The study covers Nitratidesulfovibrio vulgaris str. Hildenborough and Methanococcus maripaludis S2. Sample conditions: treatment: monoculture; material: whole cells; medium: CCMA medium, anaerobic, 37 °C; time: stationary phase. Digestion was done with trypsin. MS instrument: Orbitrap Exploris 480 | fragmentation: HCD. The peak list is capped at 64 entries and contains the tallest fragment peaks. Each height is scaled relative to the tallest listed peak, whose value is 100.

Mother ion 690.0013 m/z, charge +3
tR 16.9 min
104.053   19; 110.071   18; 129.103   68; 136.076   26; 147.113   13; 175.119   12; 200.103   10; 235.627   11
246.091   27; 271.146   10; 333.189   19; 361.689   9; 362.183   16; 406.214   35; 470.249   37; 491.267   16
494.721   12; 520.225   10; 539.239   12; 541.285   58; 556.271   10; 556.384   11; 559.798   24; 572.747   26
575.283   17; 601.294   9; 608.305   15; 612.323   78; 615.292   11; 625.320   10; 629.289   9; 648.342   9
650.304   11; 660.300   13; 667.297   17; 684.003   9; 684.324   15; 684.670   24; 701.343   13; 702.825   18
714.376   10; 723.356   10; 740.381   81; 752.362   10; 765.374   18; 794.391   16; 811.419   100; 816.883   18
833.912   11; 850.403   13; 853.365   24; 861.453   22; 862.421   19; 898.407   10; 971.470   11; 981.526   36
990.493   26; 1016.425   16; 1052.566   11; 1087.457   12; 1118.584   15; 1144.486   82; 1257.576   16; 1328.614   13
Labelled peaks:
immonium M: 104.05
immonium H: 110.07
immonium Y: 136.08
y1: 175.12
int AQ: 200.10
y4 2+: 235.63
b2: 246.09
y5 2+: 271.15
y3: 333.19
y7-H2O 2+: 361.69
y7-NH3 2+: 362.18
y8 2+: 406.21
y4: 470.25
y10 2+: 491.27
b5: 539.24
y5: 541.29
b11 2+: 572.75
y17 3+: 575.28
y18 3+: 608.31
y6: 612.32
b12 2+: 629.29
b6: 667.30
precursor-H2O 3+: 684.00
precursor-NH3 3+: 684.32
y14 2+: 701.34
y7-NH3: 723.36
y7: 740.38
y15 2+: 765.37
y8-NH3: 794.39
y8: 811.42
y16 2+: 833.91
b8: 853.37
y17 2+: 862.42
y10: 981.53
b9: 1016.43
y11: 1052.57
b10: 1087.46
b11: 1144.49
b12: 1257.58
b13: 1328.61
Putative peptide: MNVGHQGEYAGIAQAAHSAR
How sure: secure, 99%
Elemental formula: C86H134N30O28S
Theoretical neutral mass: 2066.9705 Da
Explained intensity: 72%
Backbone bonds with an ion: 16 of 19
From protein: Methyl-coenzyme M reductase subunit alpha (mcrA, Q6LWZ5)
Location: 483-502
Species: Methanococcus maripaludis
Peptide ends: one end was not made by the enzyme
Order taken from the database: M1-N2, G7-E8, S18-A19